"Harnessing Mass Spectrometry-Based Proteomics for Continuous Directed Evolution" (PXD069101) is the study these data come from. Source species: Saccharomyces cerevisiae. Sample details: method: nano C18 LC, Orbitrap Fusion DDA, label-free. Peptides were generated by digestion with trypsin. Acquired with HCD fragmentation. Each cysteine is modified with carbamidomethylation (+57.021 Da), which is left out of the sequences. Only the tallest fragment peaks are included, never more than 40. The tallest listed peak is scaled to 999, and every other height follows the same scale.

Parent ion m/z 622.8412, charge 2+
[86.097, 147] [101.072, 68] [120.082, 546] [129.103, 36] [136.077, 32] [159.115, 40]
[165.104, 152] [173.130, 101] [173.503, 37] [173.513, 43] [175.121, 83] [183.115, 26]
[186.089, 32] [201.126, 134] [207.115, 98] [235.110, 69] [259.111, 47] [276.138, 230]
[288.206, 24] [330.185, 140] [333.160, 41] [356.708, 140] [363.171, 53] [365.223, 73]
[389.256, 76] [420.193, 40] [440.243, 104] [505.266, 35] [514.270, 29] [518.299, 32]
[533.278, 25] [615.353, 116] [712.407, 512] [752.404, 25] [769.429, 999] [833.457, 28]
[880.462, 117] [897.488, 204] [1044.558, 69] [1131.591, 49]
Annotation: 86.097 [imm L/I]; 101.072 [imm Q]; 120.082 [imm F]; 173.130 [a2]; 175.121 [y1]; 183.115 [b2-H2O]; 186.089 [QG internal]; 201.126 [b2]; 207.115 [SF-CO internal]; 235.110 [SF internal]; 276.138 [FQ internal]; 288.206 [y2]; 330.185 [b3-H2O]; 333.160 [FQG internal]; 356.708 [y6++]; 363.171 [SFQ internal]; 389.256 [y3]; 420.193 [SFQG internal]; 440.243 [y8-H2O++]; 514.270 [y9-NH3++]; 518.299 [y4]; 533.278 [b5]; 615.353 [y5]; 712.407 [y6]; 752.404 [y7-NH3]; 769.429 [y7]; 880.462 [y8-NH3]; 897.488 [y8]; 1044.558 [y9]; 1131.591 [y10]
Hits:
- LSFQGPPETLR (prob. 0.99)
Theoretical neutral mass: 1243.6561 Da; Bonds covered: 10 of 10; Precursor neutral mass: 1243.668 Da